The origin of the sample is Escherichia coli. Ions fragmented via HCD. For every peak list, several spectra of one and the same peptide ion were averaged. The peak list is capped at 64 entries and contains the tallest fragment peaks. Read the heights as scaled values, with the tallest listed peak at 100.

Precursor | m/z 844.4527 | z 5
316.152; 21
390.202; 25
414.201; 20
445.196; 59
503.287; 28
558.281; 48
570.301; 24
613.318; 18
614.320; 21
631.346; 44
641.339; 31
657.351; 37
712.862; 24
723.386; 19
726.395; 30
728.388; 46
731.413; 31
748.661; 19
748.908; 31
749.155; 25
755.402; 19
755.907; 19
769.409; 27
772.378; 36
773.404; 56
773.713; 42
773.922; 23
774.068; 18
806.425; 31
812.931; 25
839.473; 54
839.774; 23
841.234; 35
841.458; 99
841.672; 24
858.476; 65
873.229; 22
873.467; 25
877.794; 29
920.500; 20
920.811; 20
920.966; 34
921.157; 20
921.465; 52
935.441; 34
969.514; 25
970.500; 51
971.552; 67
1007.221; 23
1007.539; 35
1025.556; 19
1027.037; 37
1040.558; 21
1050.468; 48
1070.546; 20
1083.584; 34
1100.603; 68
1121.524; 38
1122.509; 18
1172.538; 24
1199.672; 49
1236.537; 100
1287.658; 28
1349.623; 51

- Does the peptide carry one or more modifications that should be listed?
  No, none to report.

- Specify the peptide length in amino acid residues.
  Residues: 35.

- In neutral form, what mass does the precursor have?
  M = (m/z − 1.00728) × 5 = 4217.227 Da.

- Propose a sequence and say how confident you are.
  NRLDNIIWFDHLSTDVIHQVVDKFIVELQVQLDQK
Estimated confidence: very high

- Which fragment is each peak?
  316.152 TDV internal, 390.202 y3, 503.287 y4, 613.318 b5, 614.320 b15 3+, 631.346 y5, 712.862 b11 2+, 726.395 b6, 769.409 b12 2+, 773.404 b19 3+, 806.425 b20 3+, 812.931 b13 2+, 839.473 b7, 841.458 y7-NH3, 858.476 y7, 877.794 b22 3+, 920.500 b23 3+, 920.966 b15 2+, 921.465 b15 2+ iso1, 969.514 b24 3+, 970.500 b16 2+, 971.552 y8, 1007.221 b25 3+, 1007.539 b8-H2O, 1025.556 b8, 1027.037 b17 2+, 1083.584 y18 2+, 1100.603 y9, 1199.672 y10, 1287.658 b10

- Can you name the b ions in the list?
  b5, b6, b7, b8, b10, b11, b12, b13, b15, b16, b17, b19, b20, b22, b23, b24 and b25.

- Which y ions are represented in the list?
  y3, y4, y5, y7, y8, y9, y10 and y18.

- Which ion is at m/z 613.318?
  m/z 613.318 is assigned as b5, that is, the first 5 residues (NRLDN), charge 1+.